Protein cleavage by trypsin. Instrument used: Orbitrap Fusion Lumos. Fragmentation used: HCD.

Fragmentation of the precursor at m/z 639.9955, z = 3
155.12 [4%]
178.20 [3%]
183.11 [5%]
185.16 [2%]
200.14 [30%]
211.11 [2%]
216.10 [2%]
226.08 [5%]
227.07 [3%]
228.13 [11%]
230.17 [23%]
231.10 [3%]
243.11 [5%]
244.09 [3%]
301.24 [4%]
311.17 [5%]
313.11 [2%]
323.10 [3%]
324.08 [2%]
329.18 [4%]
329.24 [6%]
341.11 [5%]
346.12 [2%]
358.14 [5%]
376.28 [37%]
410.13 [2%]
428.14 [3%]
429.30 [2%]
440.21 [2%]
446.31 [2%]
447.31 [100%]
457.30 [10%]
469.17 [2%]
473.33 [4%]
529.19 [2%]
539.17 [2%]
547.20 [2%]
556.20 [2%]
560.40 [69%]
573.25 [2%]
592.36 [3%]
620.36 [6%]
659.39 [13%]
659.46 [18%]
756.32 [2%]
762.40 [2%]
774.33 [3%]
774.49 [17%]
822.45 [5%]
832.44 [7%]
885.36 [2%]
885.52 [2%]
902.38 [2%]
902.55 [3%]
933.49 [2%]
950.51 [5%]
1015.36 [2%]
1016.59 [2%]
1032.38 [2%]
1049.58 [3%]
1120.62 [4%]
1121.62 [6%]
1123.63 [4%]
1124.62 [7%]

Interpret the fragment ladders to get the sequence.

Precursor m/z = 639.9955, charge = 3+, neutral mass = 1916.965 Da.

From a start of water plus a proton (19.018), the y ions read from the C-terminal end:
y1 376.28: +357.26 = K(+229.16)
y2 447.31: +71.03 = A
y3 560.40: +113.09 = L/I
y4 659.46: +99.06 = V
y5 774.49: +115.03 = D
y6 902.55: +128.06 = Q
y7 1016.59: +114.04 = N
Beyond the last y ion, up to the whole peptide (MH+): 901.38 = a gap (residues unknown)

Beginning at a proton (1.007), read the b ions from the N-terminus:
b2 228.13: +227.12 = possibly A + R, or L/I + N, or Q + V (order not shown)
b3 329.18: +101.05 = T
b5 573.25: +244.07 = possibly D + E, or M(+15.99) + P (order not shown)
b7 774.33: +201.08 = possibly N + S (order not shown)
b8 902.38: +128.05 = Q

Together the steps give [227.12 Da]T[244.07 Da][201.08 Da]QNQDVLAK[TMT6plex], with each open stretch written as its mass. Each L may be isoleucine.

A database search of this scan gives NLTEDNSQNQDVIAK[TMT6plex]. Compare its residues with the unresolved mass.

227.12 = NL (calculated 227.127)
244.07 = ED (calculated 244.070)
201.08 = NS (calculated 201.075)
Peptide mass: 1916.964 Da (calculated).

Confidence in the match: 99%
What each peak is: 376.28: y1 +K[TMT6plex], 447.31: y2 +A, 560.40: y3 +I, 659.46: y4 +V, 774.49: y5 +D, 902.55: y6 +Q, 1016.59: y7 +N, 228.13: b2 +NL, 329.18: b3 +T, 573.25: b5 +ED, 774.33: b7 +NS, 902.38: b8 +Q, 429.30: y2-H2O, 885.52: y6-NH3, 211.11: b2-NH3, 311.17: b3-H2O, 440.21: b4-H2O, 756.32: b7-H2O, 885.36: b8-NH3, 200.14: a2, 216.10: int SQ, 231.10: int TE, 243.11: int QN, 244.09: int QD, 346.12: int TED, 358.14: int NQD, 230.17: cleaved tag